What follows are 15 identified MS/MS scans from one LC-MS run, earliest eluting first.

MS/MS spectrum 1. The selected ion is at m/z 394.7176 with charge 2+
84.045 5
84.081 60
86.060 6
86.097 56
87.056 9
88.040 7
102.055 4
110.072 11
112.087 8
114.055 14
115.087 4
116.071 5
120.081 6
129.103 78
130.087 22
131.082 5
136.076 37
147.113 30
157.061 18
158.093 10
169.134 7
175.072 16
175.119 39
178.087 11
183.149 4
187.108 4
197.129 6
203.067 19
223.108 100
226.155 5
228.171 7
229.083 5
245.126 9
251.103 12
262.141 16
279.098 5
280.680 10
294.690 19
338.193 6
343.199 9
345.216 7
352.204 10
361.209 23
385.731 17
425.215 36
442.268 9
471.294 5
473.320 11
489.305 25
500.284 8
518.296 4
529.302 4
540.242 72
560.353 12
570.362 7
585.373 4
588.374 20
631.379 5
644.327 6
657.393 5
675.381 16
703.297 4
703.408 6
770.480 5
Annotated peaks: y1 = 175.119 | y4 = 473.320 | y5 = 560.353 | y5^2 = 280.680 | y6 = 675.381 | y6^2 = 338.193 | b1 = 114.055 | b2 = 229.083 | y1-17 = 158.093 | a1 = 86.060 | imm. K-17 = 84.081 | imm. L/I = 86.097 | imm. D = 88.040 | imm. R-17 = 112.087
Peptide: [+42.0106]-ADSGLKR
Confidence: 90%
Calculated mass: 787.4188 Da
Share of listed intensity explained: 25%
Bonds covered: 4 of 6
Apparently also in the isolation window: KSPVLSPKPTK (3+), giving y1 = 147.113 | y3 = 345.216 | y5 = 570.362 | y6 = 657.393 | y7 = 770.480

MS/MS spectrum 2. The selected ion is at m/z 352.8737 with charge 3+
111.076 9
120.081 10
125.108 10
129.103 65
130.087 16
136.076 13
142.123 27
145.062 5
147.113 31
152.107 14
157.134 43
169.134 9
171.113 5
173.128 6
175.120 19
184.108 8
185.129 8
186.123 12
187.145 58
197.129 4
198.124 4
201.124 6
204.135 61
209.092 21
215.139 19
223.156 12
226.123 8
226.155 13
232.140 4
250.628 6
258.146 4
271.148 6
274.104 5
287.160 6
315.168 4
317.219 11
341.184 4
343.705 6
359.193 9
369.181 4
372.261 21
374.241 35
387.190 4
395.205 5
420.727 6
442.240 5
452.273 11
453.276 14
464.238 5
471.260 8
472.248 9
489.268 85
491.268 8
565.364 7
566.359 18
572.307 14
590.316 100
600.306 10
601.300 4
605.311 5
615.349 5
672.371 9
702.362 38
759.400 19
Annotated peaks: y1 = 147.113 | y3 = 372.261 | y6 = 615.349 | y7 = 672.371 | y8 = 759.400 | b2 = 185.129 | y1-18 = 129.103 | y1-17 = 130.087 | a2 = 157.134
Peptide: AIISGGADPKK
Confidence: 99%
Calculated mass: 1055.5975 Da
Share of listed intensity explained: 21%
Bonds covered: 6 of 10

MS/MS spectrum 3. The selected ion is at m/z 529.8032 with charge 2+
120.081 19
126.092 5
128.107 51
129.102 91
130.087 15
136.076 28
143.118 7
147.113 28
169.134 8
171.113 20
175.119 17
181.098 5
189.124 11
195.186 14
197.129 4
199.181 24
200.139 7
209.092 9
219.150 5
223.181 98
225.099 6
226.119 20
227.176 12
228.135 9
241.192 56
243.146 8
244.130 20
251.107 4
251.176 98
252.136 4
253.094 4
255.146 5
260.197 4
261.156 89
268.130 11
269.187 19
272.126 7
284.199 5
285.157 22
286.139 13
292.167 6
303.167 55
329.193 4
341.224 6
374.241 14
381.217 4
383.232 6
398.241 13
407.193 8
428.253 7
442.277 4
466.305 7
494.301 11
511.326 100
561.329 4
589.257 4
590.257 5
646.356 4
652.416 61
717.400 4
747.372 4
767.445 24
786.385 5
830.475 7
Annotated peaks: y1 = 175.119 | y3 = 329.193 | y4 = 442.277 | y6 = 652.416 | y7 = 767.445 | b2 = 292.167 | b3 = 407.193 | y2-17 = 255.146 | imm. Y = 136.076
Peptide: YKDPILGPR
Confidence: 90%
Calculated mass: 1057.5920 Da
Share of listed intensity explained: 13%
Bonds covered: 5 of 8

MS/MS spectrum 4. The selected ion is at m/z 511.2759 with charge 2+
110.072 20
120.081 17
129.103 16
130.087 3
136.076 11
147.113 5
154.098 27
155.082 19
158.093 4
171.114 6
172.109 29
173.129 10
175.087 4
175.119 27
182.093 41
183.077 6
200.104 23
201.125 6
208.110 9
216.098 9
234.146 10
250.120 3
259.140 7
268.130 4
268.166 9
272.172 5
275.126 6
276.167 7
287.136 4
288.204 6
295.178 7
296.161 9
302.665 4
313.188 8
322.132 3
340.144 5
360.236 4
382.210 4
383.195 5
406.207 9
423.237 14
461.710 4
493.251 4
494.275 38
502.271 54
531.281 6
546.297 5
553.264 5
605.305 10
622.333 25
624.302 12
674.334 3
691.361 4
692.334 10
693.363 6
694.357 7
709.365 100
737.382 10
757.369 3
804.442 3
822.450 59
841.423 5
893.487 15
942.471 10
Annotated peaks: y1 = 175.119 | y2 = 276.167 | y3 = 423.237 | y4 = 494.275 | y5 = 622.333 | y6 = 709.365 | y7 = 822.450 | y8 = 893.487 | b2 = 200.104 | b3 = 313.188 | y1-17 = 158.093 | y2-17 = 259.140 | y3-17 = 406.207 | y5-17 = 605.305 | y5-18^2 = 302.665 | y6-18 = 691.361 | y6-17 = 692.334 | y7-18 = 804.442 | b2-18 = 182.093 | b2-17 = 183.077 | b3-18 = 295.178 | b3-17 = 296.161 | b4-18 = 382.210 | b4-17 = 383.195 | a2 = 172.109 | precursor-18^2 = 502.271 | int IS-28 = 173.129 | int IS = 201.125 | int SQ = 216.098 | int SQA = 287.136 | imm. F = 120.081
Peptide: QAISQAFTR
Confidence: 99%
Calculated mass: 1020.5352 Da
Share of listed intensity explained: 69%
Bonds covered: 8 of 8

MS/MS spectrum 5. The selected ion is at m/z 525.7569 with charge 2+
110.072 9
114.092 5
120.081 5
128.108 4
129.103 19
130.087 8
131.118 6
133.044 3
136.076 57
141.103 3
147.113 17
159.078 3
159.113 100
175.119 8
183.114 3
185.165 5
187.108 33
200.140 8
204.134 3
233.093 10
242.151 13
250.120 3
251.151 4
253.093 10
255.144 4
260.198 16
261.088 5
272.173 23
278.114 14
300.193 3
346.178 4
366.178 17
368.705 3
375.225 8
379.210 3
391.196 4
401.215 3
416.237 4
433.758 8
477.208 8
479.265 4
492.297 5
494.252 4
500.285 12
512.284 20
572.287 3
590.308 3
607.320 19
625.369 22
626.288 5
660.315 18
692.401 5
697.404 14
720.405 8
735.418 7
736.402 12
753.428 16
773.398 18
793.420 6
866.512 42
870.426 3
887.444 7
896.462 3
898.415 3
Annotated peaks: y1 = 175.119 | y2 = 272.173 | y3 = 401.215 | y4 = 500.285 | y5 = 660.315 | y6 = 773.398 | y7 = 887.444 | b2 = 278.114 | b3 = 391.196 | y2-17 = 255.144 | b2-17 = 261.088 | a2 = 250.120 | imm. C(cam) = 133.044 | imm. Y = 136.076
Peptide: YNLC[+57.0215]VEPR
Confidence: 99%
Calculated mass: 1049.4964 Da
Share of listed intensity explained: 25%
Bonds covered: 7 of 7

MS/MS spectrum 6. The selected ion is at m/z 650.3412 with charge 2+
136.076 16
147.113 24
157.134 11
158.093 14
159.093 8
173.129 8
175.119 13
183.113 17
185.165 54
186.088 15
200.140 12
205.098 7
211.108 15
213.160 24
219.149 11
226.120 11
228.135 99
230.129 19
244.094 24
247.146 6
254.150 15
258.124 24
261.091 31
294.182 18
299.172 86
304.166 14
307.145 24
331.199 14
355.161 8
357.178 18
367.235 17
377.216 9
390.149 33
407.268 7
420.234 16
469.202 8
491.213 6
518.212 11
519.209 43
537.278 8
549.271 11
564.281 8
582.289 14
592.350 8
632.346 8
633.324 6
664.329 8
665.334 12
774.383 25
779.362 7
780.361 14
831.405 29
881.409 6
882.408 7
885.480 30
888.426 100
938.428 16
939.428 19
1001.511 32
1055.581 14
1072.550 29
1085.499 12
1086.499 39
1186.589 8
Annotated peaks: y1 = 147.113 | y2 = 307.145 | y4 = 549.271 | y6 = 774.383 | y7 = 831.405 | y8 = 888.426 | y9 = 1001.511 | y10 = 1072.550 | y11 = 1186.589 | b2 = 228.135 | b3 = 299.172 | b2-17 = 211.108 | a2 = 200.140 | int PQE = 355.161
Peptide: INALGGPQELC[+57.0215]K
Confidence: 99%
Calculated mass: 1298.6653 Da
Share of listed intensity explained: 39%
Bonds covered: 9 of 11

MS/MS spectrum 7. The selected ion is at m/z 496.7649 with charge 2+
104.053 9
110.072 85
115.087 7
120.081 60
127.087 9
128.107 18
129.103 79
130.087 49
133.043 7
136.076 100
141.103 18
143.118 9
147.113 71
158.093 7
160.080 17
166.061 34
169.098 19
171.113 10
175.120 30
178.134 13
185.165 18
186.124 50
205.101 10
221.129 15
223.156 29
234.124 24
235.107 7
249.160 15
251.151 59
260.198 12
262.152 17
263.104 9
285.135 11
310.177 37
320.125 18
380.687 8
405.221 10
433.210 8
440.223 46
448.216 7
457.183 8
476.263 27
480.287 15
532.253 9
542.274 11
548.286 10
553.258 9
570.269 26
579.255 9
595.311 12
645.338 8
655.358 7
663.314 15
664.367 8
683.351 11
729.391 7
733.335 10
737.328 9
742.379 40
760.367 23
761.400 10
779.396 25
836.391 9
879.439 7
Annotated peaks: y1 = 147.113 | y2 = 310.177 | y4 = 480.287 | y5 = 595.311 | y6 = 742.379 | y7 = 879.439 | y7^2 = 440.223 | b2 = 251.151 | b5 = 570.269 | b6 = 683.351 | y1-18 = 129.103 | y1-17 = 130.087 | a2 = 223.156 | a5 = 542.274 | a6 = 655.358 | int GL-28 = 143.118 | int GL = 171.113 | int FD-28 = 235.107 | int FD = 263.104 | int HF = 285.135 | int FDG = 320.125 | int FDGL = 433.210 | int HFDG = 457.183 | imm. H = 110.072 | imm. F = 120.081 | imm. Y = 136.076
Peptide: LHFDGLYK
Confidence: 99%
Calculated mass: 991.5127 Da
Share of listed intensity explained: 60%
Bonds covered: 7 of 7
Apparently also in the isolation window: HIAC[+57.0215]AVSGLMADSR (3+), giving y1 = 175.120 | y2 = 262.152 | y4 = 448.216 | b5 = 553.258 | y5 = 579.255 | y8 = 836.391

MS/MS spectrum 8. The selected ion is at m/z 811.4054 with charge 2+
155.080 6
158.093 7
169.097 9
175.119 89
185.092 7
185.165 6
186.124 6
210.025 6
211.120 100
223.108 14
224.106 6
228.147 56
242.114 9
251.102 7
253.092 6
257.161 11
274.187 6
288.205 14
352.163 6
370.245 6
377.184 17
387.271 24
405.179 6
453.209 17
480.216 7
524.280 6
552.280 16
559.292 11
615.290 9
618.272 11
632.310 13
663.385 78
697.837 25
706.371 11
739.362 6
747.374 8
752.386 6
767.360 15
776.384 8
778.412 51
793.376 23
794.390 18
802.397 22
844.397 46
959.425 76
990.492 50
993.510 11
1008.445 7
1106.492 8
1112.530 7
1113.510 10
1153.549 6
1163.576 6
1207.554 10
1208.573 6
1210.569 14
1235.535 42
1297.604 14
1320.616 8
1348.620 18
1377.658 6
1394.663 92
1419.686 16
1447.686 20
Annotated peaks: y1 = 175.119 | y2 = 274.187 | y3 = 387.271 | y5 = 663.385 | y6 = 778.412 | y8 = 990.492 | y9 = 1153.549 | y10 = 1210.569 | y11 = 1297.604 | y12 = 1394.663 | y12^2 = 697.837 | b2 = 228.147 | b6 = 632.310 | b8 = 844.397 | b9 = 959.425 | b9^2 = 480.216 | b10 = 1106.492 | b11 = 1235.535 | b11^2 = 618.272 | b12 = 1348.620 | b13 = 1447.686 | y1-17 = 158.093 | y2-17 = 257.161 | y3-17 = 370.245 | b2-17 = 211.120 | b6-17 = 615.290 | a13 = 1419.686 | precursor-18^2 = 802.397 | int PS = 185.092 | int PSG = 242.114 | int PSGY = 405.179
Peptide: ARPSGYPDDFELVR
Confidence: 99%
Calculated mass: 1620.7896 Da
Share of listed intensity explained: 75%
Bonds covered: 11 of 13

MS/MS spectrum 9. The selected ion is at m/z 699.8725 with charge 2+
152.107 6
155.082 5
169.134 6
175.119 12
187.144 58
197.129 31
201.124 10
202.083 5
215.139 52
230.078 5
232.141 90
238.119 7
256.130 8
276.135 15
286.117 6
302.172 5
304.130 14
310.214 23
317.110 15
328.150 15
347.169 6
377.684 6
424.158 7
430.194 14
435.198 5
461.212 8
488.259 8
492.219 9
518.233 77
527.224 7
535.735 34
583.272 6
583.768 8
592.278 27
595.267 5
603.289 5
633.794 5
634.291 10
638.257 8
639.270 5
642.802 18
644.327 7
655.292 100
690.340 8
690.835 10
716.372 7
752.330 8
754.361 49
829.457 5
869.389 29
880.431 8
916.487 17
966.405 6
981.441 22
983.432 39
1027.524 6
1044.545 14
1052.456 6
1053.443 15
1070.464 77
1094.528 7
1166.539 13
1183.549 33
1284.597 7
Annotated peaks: y1 = 175.119 | y4 = 488.259 | y5 = 603.289 | y6 = 716.372 | y7 = 829.457 | y8 = 916.487 | y9 = 1044.545 | b2 = 155.082 | b3 = 256.130 | y9-17 = 1027.524 | b3-18 = 238.119
Peptide: GPTVQSLIDANQR
Confidence: 90%
Calculated mass: 1397.7263 Da
Share of listed intensity explained: 8%
Bonds covered: 9 of 12

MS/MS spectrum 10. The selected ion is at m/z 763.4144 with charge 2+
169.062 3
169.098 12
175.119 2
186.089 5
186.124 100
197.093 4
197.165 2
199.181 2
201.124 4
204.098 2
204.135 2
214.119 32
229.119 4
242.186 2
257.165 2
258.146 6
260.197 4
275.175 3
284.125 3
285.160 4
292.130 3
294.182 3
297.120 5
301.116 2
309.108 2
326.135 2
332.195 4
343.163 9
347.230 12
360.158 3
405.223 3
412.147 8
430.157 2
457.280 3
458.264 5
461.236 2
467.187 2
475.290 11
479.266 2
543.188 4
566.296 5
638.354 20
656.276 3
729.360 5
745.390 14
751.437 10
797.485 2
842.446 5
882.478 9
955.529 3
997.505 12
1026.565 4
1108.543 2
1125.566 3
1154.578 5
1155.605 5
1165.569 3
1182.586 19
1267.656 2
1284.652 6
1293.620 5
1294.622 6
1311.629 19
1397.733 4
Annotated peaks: y2 = 294.182 | y4 = 479.266 | y5 = 566.296 | y6 = 729.360 | y7 = 842.446 | y8 = 955.529 | y9 = 1026.565 | y10 = 1155.605 | y11 = 1284.652 | y12 = 1397.733 | b2 = 242.186 | b7 = 797.485
Peptide: KLEEALLYSGQFK
Confidence: 90%
Calculated mass: 1524.8188 Da
Share of listed intensity explained: 10%
Bonds covered: 10 of 12
Apparently also in the isolation window: NVEGQDMLYQSLK (2+), giving b2 = 214.119 | y2 = 260.197 | b3 = 343.163 | y3 = 347.230 | y4 = 475.290 | y5 = 638.354 | y6 = 751.437 | y7 = 882.478 | y8 = 997.505 | y9 = 1125.566 | y10 = 1182.586 | y11 = 1311.629

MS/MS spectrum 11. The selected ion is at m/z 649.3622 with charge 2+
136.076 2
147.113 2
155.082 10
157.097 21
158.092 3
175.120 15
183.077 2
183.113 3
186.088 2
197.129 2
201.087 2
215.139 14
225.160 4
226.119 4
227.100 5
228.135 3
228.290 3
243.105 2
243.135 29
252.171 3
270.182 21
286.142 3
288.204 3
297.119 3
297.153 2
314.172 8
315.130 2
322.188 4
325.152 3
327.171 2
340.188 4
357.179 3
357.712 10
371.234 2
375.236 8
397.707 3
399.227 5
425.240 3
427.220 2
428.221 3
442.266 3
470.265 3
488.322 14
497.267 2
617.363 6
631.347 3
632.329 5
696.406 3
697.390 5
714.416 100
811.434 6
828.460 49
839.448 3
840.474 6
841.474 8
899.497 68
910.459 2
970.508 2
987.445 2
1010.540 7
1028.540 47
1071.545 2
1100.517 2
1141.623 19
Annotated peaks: y1 = 175.120 | y2 = 288.204 | y3 = 375.236 | y4 = 488.322 | y5 = 617.363 | y6 = 714.416 | y6^2 = 357.712 | y7 = 828.460 | y8 = 899.497 | y9 = 1028.540 | y10 = 1141.623 | b2 = 157.097 | b3 = 270.182 | b4 = 399.227 | b5 = 470.265 | y1-17 = 158.092 | y6-18 = 696.406 | y6-17 = 697.390 | y7-17 = 811.434 | b3-18 = 252.171 | a5 = 442.266 | int EA-18 = 183.077 | int AN = 186.088 | int EA = 201.087 | int LE-28 = 215.139 | int LE = 243.135 | int EAN-18 = 297.119 | int LEA = 314.172 | int EAN = 315.130 | int PEL = 340.188 | int PELS = 427.220
Peptide: GVLEANPELSIR
Confidence: 99%
Calculated mass: 1296.7038 Da
Share of listed intensity explained: 81%
Bonds covered: 10 of 11

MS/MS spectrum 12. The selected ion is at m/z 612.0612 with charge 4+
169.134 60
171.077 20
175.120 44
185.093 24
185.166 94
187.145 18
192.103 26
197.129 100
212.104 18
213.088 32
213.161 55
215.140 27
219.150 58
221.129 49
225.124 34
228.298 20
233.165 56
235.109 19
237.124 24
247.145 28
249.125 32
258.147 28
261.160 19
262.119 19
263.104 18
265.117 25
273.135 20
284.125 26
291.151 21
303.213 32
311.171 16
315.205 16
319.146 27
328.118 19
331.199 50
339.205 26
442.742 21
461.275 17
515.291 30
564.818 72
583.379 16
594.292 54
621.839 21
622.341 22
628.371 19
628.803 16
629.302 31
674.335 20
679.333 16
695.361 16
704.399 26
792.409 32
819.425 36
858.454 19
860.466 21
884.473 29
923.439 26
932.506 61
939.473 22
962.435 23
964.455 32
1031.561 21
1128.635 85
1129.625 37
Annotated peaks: y4 = 461.275 | y6 = 704.399 | y7 = 819.425 | y8 = 932.506 | y9 = 1031.561 | y10 = 1128.635 | y10^2 = 564.818 | y11^2 = 621.839 | y12^2 = 695.361 | b2 = 213.161 | b6 = 679.333 | y2-18 = 258.147 | a2 = 185.166 | int NPV = 311.171 | y11^2 13C = 622.341
Peptide: VLYTSDFETFNPVIDKDGKEK
Confidence: 99%
Calculated mass: 2444.2111 Da
Share of listed intensity explained: 29%
Bonds covered: 10 of 20

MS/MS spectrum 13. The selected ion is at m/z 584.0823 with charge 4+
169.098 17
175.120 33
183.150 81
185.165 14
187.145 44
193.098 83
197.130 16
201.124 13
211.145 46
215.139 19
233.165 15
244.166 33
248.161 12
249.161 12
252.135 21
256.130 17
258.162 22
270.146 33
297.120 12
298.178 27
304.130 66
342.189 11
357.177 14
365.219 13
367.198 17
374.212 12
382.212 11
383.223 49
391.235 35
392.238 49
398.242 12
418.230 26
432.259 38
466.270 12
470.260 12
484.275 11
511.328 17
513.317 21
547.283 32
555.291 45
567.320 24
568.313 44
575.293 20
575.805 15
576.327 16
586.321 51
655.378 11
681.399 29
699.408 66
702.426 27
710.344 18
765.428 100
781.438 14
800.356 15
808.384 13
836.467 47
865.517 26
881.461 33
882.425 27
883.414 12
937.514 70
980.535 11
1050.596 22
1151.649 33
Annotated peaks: y4 = 418.230 | y5 = 555.291 | y7 = 765.428 | y8 = 836.467 | y9 = 937.514 | y10 = 1050.596 | y11 = 1151.649 | y11^2 = 576.327 | b6 = 586.321 | b7 = 699.408 | y7-18^2 = 374.212 | y11-18^2 = 567.320 | b6-18 = 568.313 | b7-18 = 681.399 | int PAT-18 = 252.135 | int PAT = 270.146 | int PLS = 298.178 | int TKPA = 398.242 | int PLSSV = 484.275
Peptide: STKPATIPLSSVTLTAPIHGVDK
Confidence: 90%
Calculated mass: 2332.3002 Da
Share of listed intensity explained: 38%
Bonds covered: 9 of 22

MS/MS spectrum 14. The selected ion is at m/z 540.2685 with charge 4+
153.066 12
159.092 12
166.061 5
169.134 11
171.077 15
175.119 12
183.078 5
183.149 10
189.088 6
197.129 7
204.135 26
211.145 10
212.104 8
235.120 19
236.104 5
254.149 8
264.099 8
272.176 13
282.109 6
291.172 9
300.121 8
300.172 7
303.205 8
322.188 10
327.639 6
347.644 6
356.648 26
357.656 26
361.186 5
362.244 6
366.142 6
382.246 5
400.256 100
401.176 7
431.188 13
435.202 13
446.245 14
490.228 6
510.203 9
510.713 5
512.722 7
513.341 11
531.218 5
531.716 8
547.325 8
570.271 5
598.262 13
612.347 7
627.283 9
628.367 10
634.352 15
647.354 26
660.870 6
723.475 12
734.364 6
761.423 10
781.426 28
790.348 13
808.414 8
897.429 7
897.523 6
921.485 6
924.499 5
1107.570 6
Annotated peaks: y1 = 175.119 | y3 = 361.186 | y4 = 490.228 | y5 = 627.283 | y6 = 790.348 | b2 = 197.129 | a2 = 169.134
Peptide: VPNMYFKDIFIYHEGER
Confidence: 90%
Calculated mass: 2157.0353 Da
Share of listed intensity explained: 9%
Bonds covered: 6 of 16
Apparently also in the isolation window: IWPHAEYPLIPVGK (3+), giving y2 = 204.135 | b2 = 300.172 | y3 = 303.205 | y4 = 400.256 | y5 = 513.341 | y7 = 723.475 | b6 = 734.364 | b7 = 897.429 | b9 = 1107.570

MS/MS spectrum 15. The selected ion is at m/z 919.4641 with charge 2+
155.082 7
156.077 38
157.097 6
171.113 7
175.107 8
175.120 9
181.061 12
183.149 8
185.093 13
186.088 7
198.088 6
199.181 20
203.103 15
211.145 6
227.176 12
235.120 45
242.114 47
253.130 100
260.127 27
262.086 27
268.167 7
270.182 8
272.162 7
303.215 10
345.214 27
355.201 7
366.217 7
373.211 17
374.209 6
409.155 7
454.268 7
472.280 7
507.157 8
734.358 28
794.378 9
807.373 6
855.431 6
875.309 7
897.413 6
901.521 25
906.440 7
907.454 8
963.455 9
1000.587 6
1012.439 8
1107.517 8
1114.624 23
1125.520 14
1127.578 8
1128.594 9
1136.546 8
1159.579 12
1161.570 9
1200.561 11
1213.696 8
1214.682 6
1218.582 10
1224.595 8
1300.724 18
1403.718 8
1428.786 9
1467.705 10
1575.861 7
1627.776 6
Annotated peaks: y1 = 175.120 | y8 = 901.521 | y9 = 1000.587 | y10 = 1114.624 | y11 = 1213.696 | y12 = 1300.724 | y13 = 1428.786 | y14 = 1575.861 | b2 = 262.086 | b3 = 409.155 | b2-64 = 198.088
Peptide: NM[+15.9949]FQSVNVGSLEQVIR at M+1
Confidence: 85%
Alternatives: something else, probability 15%
Calculated mass: 1835.9200 Da
Share of listed intensity explained: 17%
Bonds covered: 8 of 15

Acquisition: The origin of the sample is Bombyx mori. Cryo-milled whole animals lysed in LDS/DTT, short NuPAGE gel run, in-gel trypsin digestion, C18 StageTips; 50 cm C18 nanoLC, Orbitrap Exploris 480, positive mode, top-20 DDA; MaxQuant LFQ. Experimental condition: material: whole animal; time: pupa, day 3 post-pupation; stage: pupa. Peptides were produced with trypsin as the protease. Fragment spectra were generated by HCD and measured on Orbitrap Exploris 480.